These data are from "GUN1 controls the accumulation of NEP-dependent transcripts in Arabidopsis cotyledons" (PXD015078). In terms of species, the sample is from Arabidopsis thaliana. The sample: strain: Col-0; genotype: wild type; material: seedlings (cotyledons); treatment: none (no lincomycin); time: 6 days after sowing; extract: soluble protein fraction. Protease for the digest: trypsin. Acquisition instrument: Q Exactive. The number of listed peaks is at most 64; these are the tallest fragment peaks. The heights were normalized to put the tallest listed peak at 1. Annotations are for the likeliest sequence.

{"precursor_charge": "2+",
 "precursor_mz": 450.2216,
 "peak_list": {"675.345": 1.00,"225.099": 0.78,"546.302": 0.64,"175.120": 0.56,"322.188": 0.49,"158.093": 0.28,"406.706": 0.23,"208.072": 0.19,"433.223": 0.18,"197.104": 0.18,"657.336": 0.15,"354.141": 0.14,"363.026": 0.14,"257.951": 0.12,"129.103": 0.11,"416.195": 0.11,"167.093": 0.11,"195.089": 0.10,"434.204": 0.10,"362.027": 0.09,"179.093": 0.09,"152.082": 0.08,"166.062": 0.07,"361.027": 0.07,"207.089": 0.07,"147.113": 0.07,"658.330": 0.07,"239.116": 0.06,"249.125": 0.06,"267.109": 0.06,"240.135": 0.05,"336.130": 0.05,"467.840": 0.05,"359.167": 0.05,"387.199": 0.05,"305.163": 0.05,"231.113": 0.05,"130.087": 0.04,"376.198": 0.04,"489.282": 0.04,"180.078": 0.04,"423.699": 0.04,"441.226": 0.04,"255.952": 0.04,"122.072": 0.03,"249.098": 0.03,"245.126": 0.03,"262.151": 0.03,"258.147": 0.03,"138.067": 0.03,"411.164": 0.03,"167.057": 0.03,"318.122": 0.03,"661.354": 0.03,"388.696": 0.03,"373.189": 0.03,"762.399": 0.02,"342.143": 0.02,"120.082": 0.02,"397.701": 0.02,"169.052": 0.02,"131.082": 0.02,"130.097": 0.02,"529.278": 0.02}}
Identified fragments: 175.120 is y1 +R; 262.151 is y2 +S; 376.198 is y3 +N; 489.282 is y4 +I; 546.302 is y5 +G; 675.345 is y6 +E; 406.706 is y7^2 +H; 225.099 is b2 +SH; 354.141 is b3 +E; 411.164 is b4 +G; 158.093 is y1-NH3; 245.126 is y2-NH3; 359.167 is y3-NH3; 529.278 is y5-NH3; 657.336 is y6-H2O; 397.701 is y7-H2O^2; 207.089 is b2-H2O; 336.130 is b3-H2O; 197.104 is a2; 239.116 is internal HE-CO; 249.098 is internal HE-H2O; 267.109 is internal HE
First choice: SHEGINSR
Posterior probability: 0.99
Formula: C35H58N14O14
Explained intensity: 60%
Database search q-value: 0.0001
Precursor neutral mass: 898.429 Da
Stretches of unproven order: none